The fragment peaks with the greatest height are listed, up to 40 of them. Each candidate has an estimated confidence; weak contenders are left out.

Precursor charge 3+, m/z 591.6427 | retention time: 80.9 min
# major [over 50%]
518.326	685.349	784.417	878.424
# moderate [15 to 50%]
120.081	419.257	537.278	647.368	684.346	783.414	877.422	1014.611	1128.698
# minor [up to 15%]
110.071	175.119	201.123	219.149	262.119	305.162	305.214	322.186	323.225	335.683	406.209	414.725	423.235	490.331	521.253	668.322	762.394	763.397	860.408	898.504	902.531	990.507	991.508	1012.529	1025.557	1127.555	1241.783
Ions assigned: {"518.326": "b2", "419.257": "b1", "877.422": "b5", "684.346": "y5", "537.278": "y4", "120.081": "F immonium", "783.414": "y6", "647.368": "b3", "175.119": "y1", "490.331": "a2", "305.162": "y2-NH3", "322.186": "y2", "423.235": "y3", "262.119": "int FN", "762.394": "b4", "406.209": "y3-NH3", "305.214": "cleaved tag", "990.507": "b6"}
Peptide: (+304.21)-NVEDDIVFNTFR 99%
Modified residues: a TMTpro tag on the N-terminus; Formula: C73[13C]7H122N18[15N]2O25; Calculated monoisotopic mass: 1771.9066 Da; Mass error: -0.2 ppm; Intensity explained: 47%; Backbone bonds with an ion: 11 of 11; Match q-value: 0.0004; From protein: Pro-MCH (Pmch, P14200); Residues: 32-43; Order not fixed by the main ion series: none

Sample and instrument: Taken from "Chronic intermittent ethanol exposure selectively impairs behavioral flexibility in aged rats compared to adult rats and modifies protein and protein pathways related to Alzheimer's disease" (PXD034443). organism=Rattus norvegicus. Hippocampus homogenized in 8 M urea/HEPES by sonication, reduced with TCEP, alkylated with iodoacetamide, trypsin digested; TMTpro labelled, fractionated, phosphopeptides enriched for phospho runs; analysed on Q Exactive HF. Recorded for this sample: material: hippocampus; time: young adult (8 weeks old at start); tmt mix: ethanol gavage and water gavage rats; fraction: 19. The digesting enzyme was trypsin. Acquisition instrument: Q Exactive HF.